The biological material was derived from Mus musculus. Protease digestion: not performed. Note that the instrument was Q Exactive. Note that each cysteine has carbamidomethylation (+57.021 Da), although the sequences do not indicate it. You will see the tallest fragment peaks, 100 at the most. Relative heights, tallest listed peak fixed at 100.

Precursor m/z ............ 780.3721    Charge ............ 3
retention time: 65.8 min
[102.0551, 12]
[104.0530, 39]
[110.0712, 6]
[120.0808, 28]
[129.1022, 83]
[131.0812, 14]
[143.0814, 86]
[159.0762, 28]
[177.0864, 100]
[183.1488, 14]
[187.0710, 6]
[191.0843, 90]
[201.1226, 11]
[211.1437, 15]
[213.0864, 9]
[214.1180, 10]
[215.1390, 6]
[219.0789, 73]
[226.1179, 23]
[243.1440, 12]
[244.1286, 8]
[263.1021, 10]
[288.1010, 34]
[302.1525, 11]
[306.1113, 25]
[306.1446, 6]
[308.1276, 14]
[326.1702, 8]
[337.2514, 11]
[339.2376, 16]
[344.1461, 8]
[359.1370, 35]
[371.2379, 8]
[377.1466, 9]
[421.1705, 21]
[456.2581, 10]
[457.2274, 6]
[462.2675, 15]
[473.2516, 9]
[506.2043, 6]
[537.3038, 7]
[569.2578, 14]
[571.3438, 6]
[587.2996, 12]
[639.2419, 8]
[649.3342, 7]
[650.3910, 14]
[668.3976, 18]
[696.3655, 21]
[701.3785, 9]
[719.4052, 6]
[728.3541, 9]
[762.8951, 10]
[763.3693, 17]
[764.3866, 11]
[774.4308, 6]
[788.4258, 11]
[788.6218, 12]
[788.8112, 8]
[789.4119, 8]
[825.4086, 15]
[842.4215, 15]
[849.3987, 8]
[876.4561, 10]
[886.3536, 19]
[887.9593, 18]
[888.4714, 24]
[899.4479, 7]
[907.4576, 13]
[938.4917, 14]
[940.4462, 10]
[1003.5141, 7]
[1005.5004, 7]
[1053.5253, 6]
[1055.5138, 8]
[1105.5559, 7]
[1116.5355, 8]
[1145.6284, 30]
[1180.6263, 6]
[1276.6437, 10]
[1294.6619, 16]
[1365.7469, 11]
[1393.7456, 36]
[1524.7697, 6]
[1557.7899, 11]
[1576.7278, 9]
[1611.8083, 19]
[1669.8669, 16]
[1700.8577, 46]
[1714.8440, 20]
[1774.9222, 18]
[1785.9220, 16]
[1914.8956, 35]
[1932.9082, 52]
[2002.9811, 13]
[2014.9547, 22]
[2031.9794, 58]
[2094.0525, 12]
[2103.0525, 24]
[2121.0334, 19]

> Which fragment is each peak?
177.0864 is y2; 308.1276 is y3; 649.3342 is y6; 763.3693 is y7; 876.4561 is y8; 1005.5004 is y9; 1700.8577 is y15; 2121.0334 is y19; 219.0789 is b2; 306.1113 is b3; 377.1466 is b4; 639.2419 is b6; 1576.7278 is b14; 1932.9082 is b17; 2031.9794 is b18; 159.0762 is y2-H2O; 842.4215 is y15-NH3²⁺; 899.4479 is y16-H2O²⁺; 288.1010 is b3-H2O; 359.1370 is b4-H2O; 506.2043 is b5-H2O; 1914.8956 is b17-H2O; 2014.9547 is b18-NH3; 191.0843 is a2; 183.1488 is internal PL-CO; 211.1437 is internal PL; 213.0864 is internal DP; 214.1180 is internal NV; 243.1440 is internal KN; 263.1021 is internal FD; 306.1446 is internal SAF; 326.1702 is internal DPL; 339.2376 is internal PLK; 421.1705 is internal SAFD; 456.2581 is internal NKNV; 473.2516 is internal KNVM; 696.3655 is internal PLKNQD; 102.0551 is E immonium; 104.0530 is M immonium; 120.0808 is F immonium

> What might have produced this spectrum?
SMSAFDPLKNQDEINKNVMSA (0.99)